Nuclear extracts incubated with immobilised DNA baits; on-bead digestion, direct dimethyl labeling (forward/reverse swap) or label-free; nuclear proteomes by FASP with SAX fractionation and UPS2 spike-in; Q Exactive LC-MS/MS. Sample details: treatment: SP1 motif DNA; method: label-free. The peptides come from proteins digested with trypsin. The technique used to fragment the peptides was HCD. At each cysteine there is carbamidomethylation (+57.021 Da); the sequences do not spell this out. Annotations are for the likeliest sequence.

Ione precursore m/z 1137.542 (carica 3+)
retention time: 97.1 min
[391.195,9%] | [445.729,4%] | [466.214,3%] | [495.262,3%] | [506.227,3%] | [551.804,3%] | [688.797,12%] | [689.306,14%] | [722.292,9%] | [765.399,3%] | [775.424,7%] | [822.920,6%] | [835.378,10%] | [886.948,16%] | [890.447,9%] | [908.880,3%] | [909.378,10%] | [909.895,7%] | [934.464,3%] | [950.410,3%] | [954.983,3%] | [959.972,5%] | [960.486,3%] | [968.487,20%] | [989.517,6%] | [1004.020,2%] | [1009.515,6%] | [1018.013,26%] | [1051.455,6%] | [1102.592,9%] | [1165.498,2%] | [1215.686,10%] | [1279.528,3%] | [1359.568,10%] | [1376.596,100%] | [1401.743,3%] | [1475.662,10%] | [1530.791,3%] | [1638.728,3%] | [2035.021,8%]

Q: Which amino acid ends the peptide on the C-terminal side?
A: Arginine (R).

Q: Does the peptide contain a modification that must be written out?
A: Affirmative: deamidation on N1.

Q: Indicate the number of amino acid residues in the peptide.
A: The peptide has 30 residues.

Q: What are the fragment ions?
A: y3 391.195 | y4 506.227 | y6 722.292 | y7 835.378 | y8 950.410 | y9 1051.455 | y10 1165.498 | y11 1279.528 | y12 1376.596 | y12^2 688.797 | y13 1475.662 | y14 1638.728 | b4 466.214 | b7 775.424 | b8 890.447 | b8^2 445.729 | b9 989.517 | b9^2 495.262 | b10 1102.592 | b10^2 551.804 | b11 1215.686 | b13 1401.743 | b14^2 765.399 | b15^2 822.920 | b16^2 886.948 | b17^2 968.487 | b18 2035.021 | b18^2 1018.013 | y12-17 1359.568 | b17-17^2 959.972 | b18-17^2 1009.515

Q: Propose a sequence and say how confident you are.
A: N(deam)GRHPVIDVLLGEQDQYVPNNTDLSEDSER
Chance of being right: 99%

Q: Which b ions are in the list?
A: b4, b7, b8, b9, b10, b11, b13, b14, b15, b16, b17 and b18.

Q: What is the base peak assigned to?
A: m/z 1376.596 corresponds to y12, i.e. the last 12 residues (PNNTDLSEDSER), charge 1+.

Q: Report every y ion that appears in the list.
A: y3, y4, y6, y7, y8, y9, y10, y11, y12, y13 and y14.

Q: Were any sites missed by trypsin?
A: The sequence shows 1: after R3.